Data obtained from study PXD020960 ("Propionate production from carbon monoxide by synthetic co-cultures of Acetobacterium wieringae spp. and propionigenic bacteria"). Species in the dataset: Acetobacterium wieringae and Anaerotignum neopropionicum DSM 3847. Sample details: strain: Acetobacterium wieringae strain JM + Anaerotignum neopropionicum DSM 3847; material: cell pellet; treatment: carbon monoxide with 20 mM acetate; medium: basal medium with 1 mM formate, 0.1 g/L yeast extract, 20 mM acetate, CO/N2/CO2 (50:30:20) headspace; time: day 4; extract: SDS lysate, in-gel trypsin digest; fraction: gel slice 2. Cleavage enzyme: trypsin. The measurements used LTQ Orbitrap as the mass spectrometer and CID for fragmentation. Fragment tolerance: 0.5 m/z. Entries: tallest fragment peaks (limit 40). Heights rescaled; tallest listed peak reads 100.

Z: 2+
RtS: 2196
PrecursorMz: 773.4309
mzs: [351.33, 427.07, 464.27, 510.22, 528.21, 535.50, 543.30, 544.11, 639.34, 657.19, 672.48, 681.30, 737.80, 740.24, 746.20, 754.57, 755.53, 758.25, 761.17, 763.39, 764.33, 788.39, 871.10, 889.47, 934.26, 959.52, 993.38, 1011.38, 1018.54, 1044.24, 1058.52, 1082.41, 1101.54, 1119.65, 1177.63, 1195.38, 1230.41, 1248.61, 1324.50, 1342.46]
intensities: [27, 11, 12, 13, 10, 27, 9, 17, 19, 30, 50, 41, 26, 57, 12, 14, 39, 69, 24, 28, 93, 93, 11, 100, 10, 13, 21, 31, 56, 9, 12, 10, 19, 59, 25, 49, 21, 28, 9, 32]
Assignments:
y3: 351.33
y4: 464.27
y5: 535.50
y8: 788.39
y9: 889.47
y10: 1018.54
y11: 1119.65
y12: 1248.61
y13 2+: 681.30
y14 2+: 737.80
b4: 427.07
b5: 528.21
b6: 657.19
b7: 758.25
b10: 1011.38
b11: 1082.41
b12: 1195.38
b13: 1342.46
y11-H2O: 1101.54
b5-H2O: 510.22
b6-H2O: 639.34
b7-H2O: 740.24
b10-H2O: 993.38
b12-H2O: 1177.63
parent-H2O 2+: 764.33
Proposed sequence: AILETETPGVAIFGK (confidence 0.99)
PTMs: none
Error: +1.4 ppm
Measured neutral mass: 1544.847 Da
Order not shown by the fragments: P8-V10, G14-K15